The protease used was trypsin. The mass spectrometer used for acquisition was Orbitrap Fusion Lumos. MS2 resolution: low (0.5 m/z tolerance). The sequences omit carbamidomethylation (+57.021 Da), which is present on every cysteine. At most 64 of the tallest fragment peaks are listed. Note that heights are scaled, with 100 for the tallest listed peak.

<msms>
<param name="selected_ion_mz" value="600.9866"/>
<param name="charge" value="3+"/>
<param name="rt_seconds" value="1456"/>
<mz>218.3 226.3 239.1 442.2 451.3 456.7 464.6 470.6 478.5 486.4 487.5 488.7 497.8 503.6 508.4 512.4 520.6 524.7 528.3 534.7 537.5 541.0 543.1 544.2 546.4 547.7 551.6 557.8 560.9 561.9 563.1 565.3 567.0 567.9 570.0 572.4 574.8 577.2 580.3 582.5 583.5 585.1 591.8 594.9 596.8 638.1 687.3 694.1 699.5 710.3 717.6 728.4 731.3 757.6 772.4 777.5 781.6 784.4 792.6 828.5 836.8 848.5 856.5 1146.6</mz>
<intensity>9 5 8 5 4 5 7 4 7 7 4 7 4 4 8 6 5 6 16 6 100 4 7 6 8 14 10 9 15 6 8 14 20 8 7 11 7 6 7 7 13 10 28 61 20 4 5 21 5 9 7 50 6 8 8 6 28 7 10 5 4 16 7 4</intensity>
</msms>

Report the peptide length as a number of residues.
It contains 17 residues.

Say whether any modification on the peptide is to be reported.
No, none.

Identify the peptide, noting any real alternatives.
GTQKPTDPKASQTKDAK
Match confidence: 99%
Alternative assignments: none

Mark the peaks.
* 218.3 = y2+
* 512.4 = b5+
* 528.3 = y10-H2O++
* 537.5 = y10++
* 547.7 = b11-H2O++ or b11-NH3++
* 594.9 = y11++
* 694.1 = y13++
* 710.3 = b7-H2O+
* 728.4 = b7+
* 777.5 = y7+
* 792.6 = b15++
* 848.5 = y8+

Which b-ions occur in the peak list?
b5, b7 and b15.

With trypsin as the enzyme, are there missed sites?
Yes, 2; the enzyme did not cut after K9 and K14.